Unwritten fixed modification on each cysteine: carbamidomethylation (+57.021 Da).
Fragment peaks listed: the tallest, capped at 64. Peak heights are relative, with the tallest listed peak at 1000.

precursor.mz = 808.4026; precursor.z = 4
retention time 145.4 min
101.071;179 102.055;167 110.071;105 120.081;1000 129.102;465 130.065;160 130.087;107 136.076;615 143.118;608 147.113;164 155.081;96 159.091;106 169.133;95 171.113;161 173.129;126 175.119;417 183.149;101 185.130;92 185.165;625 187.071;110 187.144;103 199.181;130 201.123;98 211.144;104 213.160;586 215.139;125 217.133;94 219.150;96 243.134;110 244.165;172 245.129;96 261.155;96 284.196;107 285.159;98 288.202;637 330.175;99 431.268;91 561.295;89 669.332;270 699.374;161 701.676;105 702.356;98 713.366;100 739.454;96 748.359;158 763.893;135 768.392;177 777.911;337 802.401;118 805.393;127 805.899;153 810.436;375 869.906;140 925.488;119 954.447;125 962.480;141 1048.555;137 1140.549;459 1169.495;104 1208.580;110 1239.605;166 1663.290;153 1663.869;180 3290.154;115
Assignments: 175.12 is y1 | 288.20 is y2 | 669.33 is y5 | 768.39 is y6 | 1140.55 is y10 | 713.37 is y13^2 | 805.90 is y15^2 | 962.48 is y18^2 | 213.16 is b2 | 284.20 is b3 | 431.27 is b4 | 1208.58 is b11 | 185.17 is a2 | 101.07 is imm Q | 102.06 is imm E | 110.07 is imm H | 120.08 is imm F
Matches:
#1 LVAFCPFASSQVALENAN(deam)AVSEGVVHEDLR, 0.70
#2 LVAFCPFASSQVALEN(deam)ANAVSEGVVHEDLR, 0.20
Organism: Homo sapiens
Measured neutral mass: 3229.581 Da

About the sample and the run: Material from Homo sapiens was analysed. Experimental condition: strain: primary erythroid progenitor (CFU-E) cells; material: whole cell lysate; clinical group: healthy donor; treatment: unstimulated, growth factor deprived; method: label-free LC-MS/MS, Q Exactive. Proteins were cut into peptides with trypsin. Tandem mass spectra were obtained by HCD.